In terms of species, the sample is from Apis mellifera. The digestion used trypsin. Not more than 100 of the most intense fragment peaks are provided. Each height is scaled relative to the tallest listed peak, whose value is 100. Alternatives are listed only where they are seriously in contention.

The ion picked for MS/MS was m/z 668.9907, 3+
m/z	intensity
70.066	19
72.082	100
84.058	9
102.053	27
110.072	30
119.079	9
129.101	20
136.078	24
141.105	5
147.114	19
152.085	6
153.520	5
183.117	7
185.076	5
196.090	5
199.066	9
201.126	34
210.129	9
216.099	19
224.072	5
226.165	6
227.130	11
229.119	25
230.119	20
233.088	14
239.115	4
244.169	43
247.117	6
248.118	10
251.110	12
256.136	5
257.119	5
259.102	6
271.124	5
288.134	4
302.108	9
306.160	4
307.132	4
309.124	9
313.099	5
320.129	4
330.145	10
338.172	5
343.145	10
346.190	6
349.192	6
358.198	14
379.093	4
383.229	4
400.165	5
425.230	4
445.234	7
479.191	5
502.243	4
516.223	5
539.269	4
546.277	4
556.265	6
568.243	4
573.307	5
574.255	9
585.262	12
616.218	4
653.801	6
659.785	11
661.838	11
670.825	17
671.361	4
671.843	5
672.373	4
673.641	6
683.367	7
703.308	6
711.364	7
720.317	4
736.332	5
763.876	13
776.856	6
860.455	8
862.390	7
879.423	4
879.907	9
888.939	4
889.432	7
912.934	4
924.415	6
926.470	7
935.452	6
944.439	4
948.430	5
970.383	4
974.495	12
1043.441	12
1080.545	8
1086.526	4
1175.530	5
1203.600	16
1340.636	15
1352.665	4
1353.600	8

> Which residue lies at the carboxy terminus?
It is lysine (K).

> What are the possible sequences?
VEYSSVHTQNTSVQSNPK
Assignment confidence: 99%

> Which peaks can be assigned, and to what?
147.114 → y1
244.169 → y2
358.198 → y3
445.234 → y4
573.307 → y5
672.373 → y6
860.455 → y8
974.495 → y9
1203.600 → y11
1340.636 → y12
670.825 → y12²⁺
763.876 → y14²⁺
888.939 → y16²⁺
229.119 → b2
516.223 → b9²⁺
129.101 → y1-H2O
227.130 → y2-NH3
556.265 → y5-NH3
661.838 → y12-H2O²⁺
711.364 → y13-H2O²⁺
879.907 → y16-H2O²⁺
944.439 → y17-H2O²⁺
201.126 → a2
216.099 → internal-NT
239.115 → internal-HT
330.145 → internal-QSN
70.066 → immonium P
72.082 → immonium V
102.053 → immonium E
110.072 → immonium H
136.078 → immonium Y
889.432 → y16²⁺ M+1

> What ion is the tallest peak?
m/z 72.082, ion immonium V, the immonium ion of valine.

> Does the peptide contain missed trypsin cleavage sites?
Zero.

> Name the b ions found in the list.
b2 and b9.

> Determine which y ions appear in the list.
y1, y2, y3, y4, y5, y6, y8, y9, y11, y12, y14 and y16.